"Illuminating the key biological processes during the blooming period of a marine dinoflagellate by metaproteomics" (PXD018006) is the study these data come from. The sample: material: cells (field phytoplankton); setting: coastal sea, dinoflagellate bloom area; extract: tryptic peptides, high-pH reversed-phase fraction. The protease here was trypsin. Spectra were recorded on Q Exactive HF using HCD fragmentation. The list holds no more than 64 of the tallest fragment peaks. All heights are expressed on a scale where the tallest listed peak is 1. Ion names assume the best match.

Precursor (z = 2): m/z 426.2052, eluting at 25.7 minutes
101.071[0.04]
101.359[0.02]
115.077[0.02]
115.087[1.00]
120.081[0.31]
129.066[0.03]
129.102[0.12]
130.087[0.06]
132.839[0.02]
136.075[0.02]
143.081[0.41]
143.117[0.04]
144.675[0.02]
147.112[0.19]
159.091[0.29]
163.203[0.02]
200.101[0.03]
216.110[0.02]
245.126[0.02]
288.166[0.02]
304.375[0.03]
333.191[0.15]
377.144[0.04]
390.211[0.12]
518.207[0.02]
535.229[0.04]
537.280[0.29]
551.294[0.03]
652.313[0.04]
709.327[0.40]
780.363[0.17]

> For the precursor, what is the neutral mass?
It comes to 850.396 Da, via (m/z − 1.00728) × 2.

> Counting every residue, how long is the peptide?
Residue count: 8.

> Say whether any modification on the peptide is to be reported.
No, none to report.

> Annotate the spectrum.
101.071 int. AG-28, 115.087 a2, 120.081 immonium F, 129.066 int. AG, 129.102 y1-18, 130.087 y1-17, 143.081 b2, 147.112 y1, 159.091 immonium W, 200.101 b3, 333.191 y2, 377.144 int. GDFG, 390.211 y3, 537.280 y4, 652.313 y5, 709.327 y6, 780.363 y7

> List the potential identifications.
{"AAGDFGWK": 0.99}

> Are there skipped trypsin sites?
None present.

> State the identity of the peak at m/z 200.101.
m/z 200.101 is b3: the first 3 residues (AAG), charge 1+.

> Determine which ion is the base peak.
m/z 115.087 corresponds to a2, i.e. the first 2 residues (AA), charge 1+, minus CO.